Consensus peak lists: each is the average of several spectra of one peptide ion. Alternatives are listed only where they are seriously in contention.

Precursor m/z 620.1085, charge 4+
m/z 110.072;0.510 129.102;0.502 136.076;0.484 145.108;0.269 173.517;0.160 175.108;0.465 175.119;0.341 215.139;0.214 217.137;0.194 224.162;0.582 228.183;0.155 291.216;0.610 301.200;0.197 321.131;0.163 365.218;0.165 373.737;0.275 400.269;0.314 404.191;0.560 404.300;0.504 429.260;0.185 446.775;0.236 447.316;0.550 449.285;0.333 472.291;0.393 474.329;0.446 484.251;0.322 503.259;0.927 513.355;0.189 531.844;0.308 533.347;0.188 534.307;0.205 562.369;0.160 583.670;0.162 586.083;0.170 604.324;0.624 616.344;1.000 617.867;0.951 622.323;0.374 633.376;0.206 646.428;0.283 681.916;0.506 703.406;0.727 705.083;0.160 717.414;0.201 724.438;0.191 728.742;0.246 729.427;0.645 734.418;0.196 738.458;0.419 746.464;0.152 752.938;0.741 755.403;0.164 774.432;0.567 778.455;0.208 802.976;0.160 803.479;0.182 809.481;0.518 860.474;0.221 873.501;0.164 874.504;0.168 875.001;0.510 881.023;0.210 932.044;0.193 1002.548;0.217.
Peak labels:
175.12 → y1 +R
447.32 → y2 +K[iTRAQ4plex]
224.16 → y2^2+
633.38 → y4 +AD
746.46 → y5 +L
373.74 → y5^2+
617.87 → y8^2+ +K[iTRAQ4plex]TD
703.41 → y10^2+ +GN
752.94 → y11^2+ +V
809.48 → y12^2+ +L
875.00 → y13^2+ +M
583.67 → y13^3+
404.19 → b3 +[iTRAQ4plex]-GSD
503.26 → b4 +V
616.34 → b5 +I
729.43 → b6 +I
860.47 → b7 +M
145.11 → intact tag
Sequence: [iTRAQ4plex]-GSDVIIMLVGNK[iTRAQ4plex]TDLADK[iTRAQ4plex]R (near certain)
Formula: C99[13C]9H189N28[15N]3O32S
Matched intensity: 41%
Bond coverage: 12 of 18

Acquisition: This sample is of Plasmodium falciparum origin. Fragmentation used: HCD.